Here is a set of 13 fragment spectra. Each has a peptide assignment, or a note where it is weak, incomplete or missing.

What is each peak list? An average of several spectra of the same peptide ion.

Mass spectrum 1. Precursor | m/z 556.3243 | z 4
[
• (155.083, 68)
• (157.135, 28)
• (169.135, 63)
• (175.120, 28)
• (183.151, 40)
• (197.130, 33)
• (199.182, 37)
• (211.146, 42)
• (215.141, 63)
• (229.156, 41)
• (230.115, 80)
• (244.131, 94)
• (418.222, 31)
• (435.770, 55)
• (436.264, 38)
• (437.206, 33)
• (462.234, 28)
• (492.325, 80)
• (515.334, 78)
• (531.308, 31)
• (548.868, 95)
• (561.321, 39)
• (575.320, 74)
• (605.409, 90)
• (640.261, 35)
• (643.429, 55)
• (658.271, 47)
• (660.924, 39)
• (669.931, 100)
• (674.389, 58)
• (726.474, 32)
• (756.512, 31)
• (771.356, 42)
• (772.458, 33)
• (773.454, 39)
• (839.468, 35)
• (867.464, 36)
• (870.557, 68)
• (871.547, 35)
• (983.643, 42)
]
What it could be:
1. EGVQEDILEILLNLKGLAVR | 0.99
Fragment ions:
- y1, 175.120
- y9^2, 492.325
- y5, 515.334
- y10^2, 548.868
- y11^2, 605.409
- b6-H2O, 640.261
- y6, 643.429
- b6, 658.271
- y12-H2O^2, 660.924
- y12^2, 669.931
- y13^2, 726.474
- y7, 756.512
- b7, 771.356
- y8, 870.557
- y8 iso1, 871.547
- y9, 983.643

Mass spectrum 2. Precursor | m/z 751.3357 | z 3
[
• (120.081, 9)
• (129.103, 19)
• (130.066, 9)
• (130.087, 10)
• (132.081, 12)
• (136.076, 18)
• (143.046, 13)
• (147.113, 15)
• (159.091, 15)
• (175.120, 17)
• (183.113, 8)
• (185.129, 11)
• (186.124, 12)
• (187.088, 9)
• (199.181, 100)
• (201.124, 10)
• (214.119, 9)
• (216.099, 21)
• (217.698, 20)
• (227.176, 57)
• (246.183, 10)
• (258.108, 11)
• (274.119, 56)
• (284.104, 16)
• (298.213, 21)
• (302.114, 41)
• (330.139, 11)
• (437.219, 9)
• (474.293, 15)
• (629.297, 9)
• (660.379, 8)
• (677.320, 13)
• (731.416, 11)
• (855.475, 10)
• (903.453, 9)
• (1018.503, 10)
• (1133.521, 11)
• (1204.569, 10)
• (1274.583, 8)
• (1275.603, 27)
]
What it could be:
1. DWLSQNVYTC(+57.02)QVEHN(+0.98)KET | 0.50
2. DWLSQN(+0.98)VYTC(+57.02)QVEHNKET | 0.10
Positional isomers that this scan does not fully resolve.
Fragment ions, assuming the first:
- imm(Y), 136.076
- imm(W), 159.091
- a2, 274.119
- b2-H2O, 284.104
- b2, 302.114
- int. SQN, 330.139
- y5, 629.297

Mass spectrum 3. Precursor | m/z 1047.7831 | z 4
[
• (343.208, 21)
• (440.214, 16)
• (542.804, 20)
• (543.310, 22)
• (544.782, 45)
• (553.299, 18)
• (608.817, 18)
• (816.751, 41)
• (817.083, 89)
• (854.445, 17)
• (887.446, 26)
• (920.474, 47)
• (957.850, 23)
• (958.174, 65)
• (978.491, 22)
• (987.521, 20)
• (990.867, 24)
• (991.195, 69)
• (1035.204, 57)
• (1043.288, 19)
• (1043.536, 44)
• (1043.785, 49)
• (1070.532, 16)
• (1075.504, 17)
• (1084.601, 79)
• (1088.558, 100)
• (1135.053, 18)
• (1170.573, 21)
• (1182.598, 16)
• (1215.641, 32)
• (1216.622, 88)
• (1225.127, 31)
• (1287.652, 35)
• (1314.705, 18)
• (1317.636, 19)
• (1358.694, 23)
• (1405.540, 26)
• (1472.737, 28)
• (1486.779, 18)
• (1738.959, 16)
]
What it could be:
1. ELASGLSC(+57.02)PVGFKN(+0.98)GTDGTIKVAIDAINAAGAPHC(+57.02)FLSVTK | 0.60
Fragment ions:
- b5-H2O, 440.214
- y9^2, 544.782
- b6-H2O, 553.299
- y11^2, 608.817
- y7, 854.445
- y19^2, 978.491
- y29^3, 990.867
- y29^3 iso1, 991.195
- parent-H2O^4, 1043.288
- parent-NH3^4, 1043.536
- parent-NH3^4 iso1, 1043.785
- y9-H2O, 1070.532
- y9, 1088.558
- y11, 1216.622
- y12, 1287.652
- y13, 1358.694
- y14, 1472.737
- b30^2, 1486.779

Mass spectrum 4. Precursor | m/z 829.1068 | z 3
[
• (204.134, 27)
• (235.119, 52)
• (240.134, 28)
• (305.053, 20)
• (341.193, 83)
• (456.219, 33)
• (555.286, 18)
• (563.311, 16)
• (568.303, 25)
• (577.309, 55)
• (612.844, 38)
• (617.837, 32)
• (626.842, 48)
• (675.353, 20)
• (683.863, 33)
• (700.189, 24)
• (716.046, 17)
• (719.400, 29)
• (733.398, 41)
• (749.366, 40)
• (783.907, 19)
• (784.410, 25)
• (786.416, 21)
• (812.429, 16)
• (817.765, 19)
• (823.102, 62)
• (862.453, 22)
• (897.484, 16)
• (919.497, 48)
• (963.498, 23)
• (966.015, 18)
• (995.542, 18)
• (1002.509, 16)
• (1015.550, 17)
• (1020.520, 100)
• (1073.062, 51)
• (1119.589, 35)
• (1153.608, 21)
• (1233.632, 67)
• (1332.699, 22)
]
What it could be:
1. EKFERTKPHVNVGTIGHVDHGK | 0.99
Fragment ions:
- y2, 204.134
- int. PH, 235.119
- b2-H2O, 240.134
- y3, 341.193
- y4, 456.219
- y5, 555.286
- b9-H2O^2, 568.303
- b9^2, 577.309
- b10-H2O^2, 617.837
- b10^2, 626.842
- b11-NH3^2, 675.353
- b11^2, 683.863
- b12^2, 733.398
- y7, 749.366
- y15^2, 783.907
- y15^2 iso1, 784.410
- b14^2, 812.429
- parent-H2O^3, 823.102
- y8, 862.453
- b16^2, 897.484
- b7, 919.497
- y9, 963.498
- b17^2, 966.015
- y10-H2O, 1002.509
- b18^2, 1015.550
- y10, 1020.520
- b19^2, 1073.062
- y11, 1119.589
- b9, 1153.608
- y12, 1233.632
- y13, 1332.699

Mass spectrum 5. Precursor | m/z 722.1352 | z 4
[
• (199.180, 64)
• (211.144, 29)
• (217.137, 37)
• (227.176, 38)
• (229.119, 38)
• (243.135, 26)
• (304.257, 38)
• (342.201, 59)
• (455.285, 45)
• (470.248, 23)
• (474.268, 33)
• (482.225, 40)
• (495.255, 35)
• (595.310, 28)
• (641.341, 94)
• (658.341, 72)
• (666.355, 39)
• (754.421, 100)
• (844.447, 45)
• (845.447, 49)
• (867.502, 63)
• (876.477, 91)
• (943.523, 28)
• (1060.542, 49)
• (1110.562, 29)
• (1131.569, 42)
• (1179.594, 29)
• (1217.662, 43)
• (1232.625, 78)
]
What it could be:
1. ERINQLLNESLMLVTALNTHIGYDK | 0.90
Fragment ions:
- int. LL-CO, 199.180
- int. LL, 227.176
- y4, 482.225
- y5, 595.310
- b5, 641.341
- y12^2, 666.355
- b6, 754.421
- b7, 867.502
- y9, 1060.542
- y10, 1131.569
- b10-H2O, 1179.594
- y11, 1232.625

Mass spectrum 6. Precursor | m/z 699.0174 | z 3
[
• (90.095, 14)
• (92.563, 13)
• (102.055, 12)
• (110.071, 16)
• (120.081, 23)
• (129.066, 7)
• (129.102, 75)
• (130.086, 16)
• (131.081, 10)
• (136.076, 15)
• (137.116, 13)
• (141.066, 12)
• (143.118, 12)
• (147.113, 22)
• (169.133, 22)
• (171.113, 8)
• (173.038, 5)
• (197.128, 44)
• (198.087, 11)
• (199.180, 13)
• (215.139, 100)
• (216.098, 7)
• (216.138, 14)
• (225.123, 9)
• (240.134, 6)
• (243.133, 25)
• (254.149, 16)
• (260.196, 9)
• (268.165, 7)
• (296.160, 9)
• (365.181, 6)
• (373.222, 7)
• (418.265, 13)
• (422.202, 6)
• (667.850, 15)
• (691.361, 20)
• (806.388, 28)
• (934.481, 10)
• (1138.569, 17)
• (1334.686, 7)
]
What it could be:
1. ELASGLSCPVGFKN(+0.98)GTDGTIK | 0.90
Fragment ions:
- a1, 102.055
- imm(F), 120.081
- y1-H2O, 129.102
- y1-NH3, 130.086
- int. GL-CO, 143.118
- y1, 147.113
- int. PV-CO, 169.133
- int. GL, 171.113
- int. PV, 197.128
- int. ASG-H2O, 198.087
- a2, 215.139
- int. ASG, 216.098
- a2 iso1, 216.138
- b2-H2O, 225.123
- b2, 243.133
- int. PVG, 254.149
- y2, 260.196
- b3-H2O, 296.160
- y4, 418.265
- y13^2, 667.850
- y7, 691.361
- y8, 806.388
- y9, 934.481
- y11, 1138.569
- y13, 1334.686

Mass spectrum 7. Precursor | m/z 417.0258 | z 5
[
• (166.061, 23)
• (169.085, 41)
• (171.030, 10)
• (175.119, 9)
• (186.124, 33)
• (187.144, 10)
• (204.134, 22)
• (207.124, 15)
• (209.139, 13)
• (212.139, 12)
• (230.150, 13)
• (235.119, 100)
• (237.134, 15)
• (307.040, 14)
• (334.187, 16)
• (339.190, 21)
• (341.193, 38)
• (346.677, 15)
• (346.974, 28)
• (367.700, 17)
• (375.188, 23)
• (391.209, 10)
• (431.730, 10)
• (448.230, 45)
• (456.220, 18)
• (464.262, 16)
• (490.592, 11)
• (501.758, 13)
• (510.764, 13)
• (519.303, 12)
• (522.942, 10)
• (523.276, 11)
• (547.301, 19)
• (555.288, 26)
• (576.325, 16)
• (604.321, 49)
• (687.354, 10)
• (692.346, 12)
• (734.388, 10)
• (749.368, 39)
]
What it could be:
1. ERTKPHVNVGTIGHVDHGK | 0.99
Fragment ions:
- y2-H2O, 186.124
- y2, 204.134
- int. PHV, 334.187
- y3, 341.193
- y6^2, 346.677
- y7^2, 375.188
- y8^2, 431.730
- int. PHVN, 448.230
- y4, 456.220
- int. TKPH, 464.262
- y14^3, 490.592
- y10-H2O^2, 501.758
- y10^2, 510.764
- y15^3, 522.942
- y15^3 iso1, 523.276
- int. PHVNV, 547.301
- y5, 555.288
- int. PHVNVG, 604.321
- y6, 692.346
- y7, 749.368

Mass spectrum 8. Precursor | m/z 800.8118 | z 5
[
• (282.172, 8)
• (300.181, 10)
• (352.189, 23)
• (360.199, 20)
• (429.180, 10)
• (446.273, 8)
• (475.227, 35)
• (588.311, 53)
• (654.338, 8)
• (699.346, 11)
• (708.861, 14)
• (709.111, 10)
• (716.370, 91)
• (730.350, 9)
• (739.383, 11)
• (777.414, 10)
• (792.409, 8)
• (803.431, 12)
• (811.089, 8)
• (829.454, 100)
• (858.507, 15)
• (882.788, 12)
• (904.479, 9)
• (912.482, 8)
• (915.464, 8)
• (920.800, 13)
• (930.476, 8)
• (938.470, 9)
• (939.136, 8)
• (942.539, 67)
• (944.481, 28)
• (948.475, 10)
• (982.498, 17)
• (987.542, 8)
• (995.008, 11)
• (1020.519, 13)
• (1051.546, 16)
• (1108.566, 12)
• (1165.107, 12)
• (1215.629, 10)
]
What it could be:
1. DYSQYYRTIEELQN(+0.98)KILTATVDNANILLQIDNAR | 0.35
2. DYSQYYRTIEELQNKILTATVDN(+0.98)ANILLQIDNAR | 0.30
3. DYSQYYRTIEELQNKILTATVDNAN(+0.98)ILLQIDNAR | 0.20
Positional isomers that this scan does not fully resolve.
Fragment ions, assuming the first:
- y3, 360.199
- y4, 475.227
- y5, 588.311
- y6-NH3, 699.346
- y6, 716.370
- y7, 829.454
- y17-H2O^2, 912.482
- y8, 942.539

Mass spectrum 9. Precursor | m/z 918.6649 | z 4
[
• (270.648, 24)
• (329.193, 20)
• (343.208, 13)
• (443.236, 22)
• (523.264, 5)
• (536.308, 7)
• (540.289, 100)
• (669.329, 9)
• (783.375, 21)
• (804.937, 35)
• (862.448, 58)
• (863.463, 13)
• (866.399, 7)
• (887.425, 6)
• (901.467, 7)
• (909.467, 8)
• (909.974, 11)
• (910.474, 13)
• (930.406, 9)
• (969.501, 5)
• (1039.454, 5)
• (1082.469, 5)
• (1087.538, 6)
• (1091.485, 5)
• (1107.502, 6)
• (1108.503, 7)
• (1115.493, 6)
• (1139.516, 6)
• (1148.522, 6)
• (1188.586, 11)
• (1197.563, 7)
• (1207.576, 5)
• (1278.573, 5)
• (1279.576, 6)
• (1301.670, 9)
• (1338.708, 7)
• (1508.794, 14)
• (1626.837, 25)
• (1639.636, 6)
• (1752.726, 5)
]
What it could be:
1. EGNDFYHEMTDSNVIDKVSLVYGQM(+15.99)NEPPGNR | 0.90
Fragment ions:
- y5^2, 270.648
- y4, 443.236
- y5-NH3, 523.264
- y5, 540.289
- y6, 669.329
- y7, 783.375
- y8, 930.406
- b18-NH3^2, 1039.454
- b19-H2O^2, 1082.469
- b19^2, 1091.485
- y10, 1115.493
- b20-NH3^2, 1139.516
- b21^2, 1197.563
- y11, 1278.573
- y11 iso1, 1279.576
- b14, 1639.636
- b15, 1752.726

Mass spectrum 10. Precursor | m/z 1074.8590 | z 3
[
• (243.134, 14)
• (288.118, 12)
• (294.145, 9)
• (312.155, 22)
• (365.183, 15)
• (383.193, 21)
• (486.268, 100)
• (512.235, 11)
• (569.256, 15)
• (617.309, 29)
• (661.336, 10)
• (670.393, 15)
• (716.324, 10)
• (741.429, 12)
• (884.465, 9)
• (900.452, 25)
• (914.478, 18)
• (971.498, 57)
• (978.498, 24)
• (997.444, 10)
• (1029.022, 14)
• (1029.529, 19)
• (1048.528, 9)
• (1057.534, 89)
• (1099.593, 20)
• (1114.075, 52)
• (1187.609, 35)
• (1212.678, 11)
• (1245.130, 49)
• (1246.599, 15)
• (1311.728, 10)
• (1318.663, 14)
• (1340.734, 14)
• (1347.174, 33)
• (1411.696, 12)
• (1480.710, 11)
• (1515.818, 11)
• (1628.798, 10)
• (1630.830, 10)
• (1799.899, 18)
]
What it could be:
1. ELSAEGFN(+0.98)FIGTGVSGGEEGALKGPSIMPGGQK | 0.99
Fragment ions:
- b2, 243.134
- int. SAE, 288.118
- b3-H2O, 312.155
- b4-H2O, 383.193
- y5, 486.268
- b5-H2O, 512.235
- b6-H2O, 569.256
- y6, 617.309
- b7-H2O, 716.324
- y19^2, 900.452
- y9, 914.478
- y10, 971.498
- y21^2, 978.498
- y22^2, 1029.022
- y22^2 iso1, 1029.529
- y23-H2O^2, 1048.528
- y23^2, 1057.534
- y11, 1099.593
- y24^2, 1114.075
- y25^2, 1187.609
- y12, 1212.678
- y26^2, 1245.130
- y27^2, 1318.663
- y14, 1340.734
- y28^2, 1347.174
- y29^2, 1411.696
- y19, 1799.899

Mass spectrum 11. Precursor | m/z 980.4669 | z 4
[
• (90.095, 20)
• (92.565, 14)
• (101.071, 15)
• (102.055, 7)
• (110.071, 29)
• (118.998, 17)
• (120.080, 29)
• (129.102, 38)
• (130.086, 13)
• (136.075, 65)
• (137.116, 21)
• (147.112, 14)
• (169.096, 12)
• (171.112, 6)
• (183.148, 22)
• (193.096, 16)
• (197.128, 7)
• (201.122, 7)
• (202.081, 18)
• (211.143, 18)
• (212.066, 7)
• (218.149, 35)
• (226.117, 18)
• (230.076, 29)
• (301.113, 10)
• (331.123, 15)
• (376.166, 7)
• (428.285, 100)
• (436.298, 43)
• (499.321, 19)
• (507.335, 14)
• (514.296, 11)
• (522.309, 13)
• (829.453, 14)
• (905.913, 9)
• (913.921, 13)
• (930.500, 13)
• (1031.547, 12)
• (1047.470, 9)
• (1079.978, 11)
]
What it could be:
1. DNTPMFVKGANFDKYAGQDIVSNASC(+57.02)TTNC(+57.02)LAPLAK | 0.60
Fragment ions:
- imm(Q), 101.071
- imm(F), 120.080
- y1-H2O, 129.102
- y1-NH3, 130.086
- imm(Y), 136.075
- y1, 147.112
- int. AP, 169.096
- int. PL-CO, 183.148
- y2-NH3, 201.122
- a2, 202.081
- int. PL, 211.143
- b2-H2O, 212.066
- y2, 218.149
- b2, 230.076
- int. GQD, 301.113
- b3, 331.123
- int. PMF, 376.166
- y4, 428.285
- y5, 499.321

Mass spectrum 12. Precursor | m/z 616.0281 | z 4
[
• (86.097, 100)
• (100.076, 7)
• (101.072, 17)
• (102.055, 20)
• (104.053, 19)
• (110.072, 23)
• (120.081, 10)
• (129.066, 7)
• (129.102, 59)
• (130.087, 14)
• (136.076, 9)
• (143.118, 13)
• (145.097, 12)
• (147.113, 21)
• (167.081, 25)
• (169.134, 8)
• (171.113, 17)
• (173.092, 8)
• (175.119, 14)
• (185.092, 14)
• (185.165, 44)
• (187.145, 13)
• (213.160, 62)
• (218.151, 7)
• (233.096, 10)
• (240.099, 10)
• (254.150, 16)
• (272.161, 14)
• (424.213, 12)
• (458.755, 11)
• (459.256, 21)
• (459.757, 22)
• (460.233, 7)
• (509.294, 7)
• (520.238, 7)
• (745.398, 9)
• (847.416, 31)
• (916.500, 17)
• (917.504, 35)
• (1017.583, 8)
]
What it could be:
1. EMEQAGLRPSLMVDC(+57.02)SHGNSN(+0.98)K | 0.35
2. EMEQAGLRPSLMVDC(+57.02)SHGN(+0.98)SNK | 0.20
Positional isomers that this scan does not fully resolve.
Fragment ions, assuming the first:
- imm(L/I), 86.097
- imm(Q), 101.072
- a1, 102.055
- imm(M), 104.053
- imm(H), 110.072
- y1-H2O, 129.102
- y1-NH3, 130.087
- y1, 147.113
- a2, 233.096
- y5, 520.238

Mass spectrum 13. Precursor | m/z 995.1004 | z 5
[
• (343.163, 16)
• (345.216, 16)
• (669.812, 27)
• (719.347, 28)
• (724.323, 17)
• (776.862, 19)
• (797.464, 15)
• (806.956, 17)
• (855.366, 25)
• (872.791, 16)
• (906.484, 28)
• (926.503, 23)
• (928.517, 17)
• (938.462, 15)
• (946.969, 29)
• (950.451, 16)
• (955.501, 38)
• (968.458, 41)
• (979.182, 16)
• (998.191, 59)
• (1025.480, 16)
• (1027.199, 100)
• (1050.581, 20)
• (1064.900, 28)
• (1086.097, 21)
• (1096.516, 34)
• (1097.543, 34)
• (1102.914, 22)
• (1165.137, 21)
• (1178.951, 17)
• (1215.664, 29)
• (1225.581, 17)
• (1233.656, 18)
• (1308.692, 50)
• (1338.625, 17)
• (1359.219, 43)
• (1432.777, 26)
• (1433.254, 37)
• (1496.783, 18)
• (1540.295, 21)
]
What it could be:
1. EAEGSHIMLGAQNVDLNLSGAFTGETSAAMLKDIGAQYIIIGHSERR | 0.90
Fragment ions:
- int. DLN, 343.163
- b13^2, 669.812
- b14^2, 719.347
- b7, 724.323
- b15^2, 776.862
- y14^2, 806.956
- b8, 855.366
- y24^3, 872.791
- y25^3, 906.484
- y16^2, 928.517
- b18-NH3^2, 938.462
- b18^2, 946.969
- b9-H2O, 950.451
- y26^3, 955.501
- b9, 968.458
- y27^3, 979.182
- y28^3, 998.191
- b10, 1025.480
- y29^3, 1027.199
- y18^2, 1050.581
- y30^3, 1064.900
- y19^2, 1086.097
- b11, 1096.516
- y31^3, 1102.914
- y21^2, 1165.137
- y33^3, 1178.951
- y22^2, 1215.664
- y24^2, 1308.692
- b13, 1338.625
- y25^2, 1359.219
- y28^2, 1496.783
- y29^2, 1540.295

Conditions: Species of origin: Escherichia coli. The peptide ions were fragmented by HCD.